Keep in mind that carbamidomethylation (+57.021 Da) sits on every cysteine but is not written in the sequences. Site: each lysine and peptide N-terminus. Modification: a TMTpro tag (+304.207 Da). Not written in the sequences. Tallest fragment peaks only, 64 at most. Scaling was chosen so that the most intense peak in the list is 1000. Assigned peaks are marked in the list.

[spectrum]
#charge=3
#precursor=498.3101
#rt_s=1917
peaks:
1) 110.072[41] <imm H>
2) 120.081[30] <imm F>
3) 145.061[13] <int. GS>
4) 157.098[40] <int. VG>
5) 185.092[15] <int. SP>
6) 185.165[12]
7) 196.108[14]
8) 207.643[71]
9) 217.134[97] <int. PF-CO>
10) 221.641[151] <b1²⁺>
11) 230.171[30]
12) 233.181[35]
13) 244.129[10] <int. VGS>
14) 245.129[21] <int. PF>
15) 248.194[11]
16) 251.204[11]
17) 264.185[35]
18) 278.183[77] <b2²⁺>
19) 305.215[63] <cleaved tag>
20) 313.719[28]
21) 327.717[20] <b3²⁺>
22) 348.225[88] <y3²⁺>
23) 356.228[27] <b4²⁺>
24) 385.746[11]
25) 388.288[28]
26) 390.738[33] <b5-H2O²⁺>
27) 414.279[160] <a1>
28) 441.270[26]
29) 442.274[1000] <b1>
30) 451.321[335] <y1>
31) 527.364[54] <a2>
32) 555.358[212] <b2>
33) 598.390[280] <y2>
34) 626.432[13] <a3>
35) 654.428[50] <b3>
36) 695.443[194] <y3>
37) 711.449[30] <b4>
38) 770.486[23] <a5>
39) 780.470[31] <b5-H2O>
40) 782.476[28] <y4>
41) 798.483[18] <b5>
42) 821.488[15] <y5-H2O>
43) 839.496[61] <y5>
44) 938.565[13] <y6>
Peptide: HIVGSPFK (0.99)
Formula: C58[13C]14H115N13[15N]4O16
Mass error: +1.7 ppm
Share of listed intensity explained: 91%
Cleavages seen: 7 of 7
Measured neutral mass: 1491.908 Da
Specificity: one end was not made by the enzyme
Order not shown by the fragments: none

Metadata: The sample was taken from Homo sapiens. Cleavage enzyme: trypsin. Instrument = Q Exactive HF; fragmentation = HCD.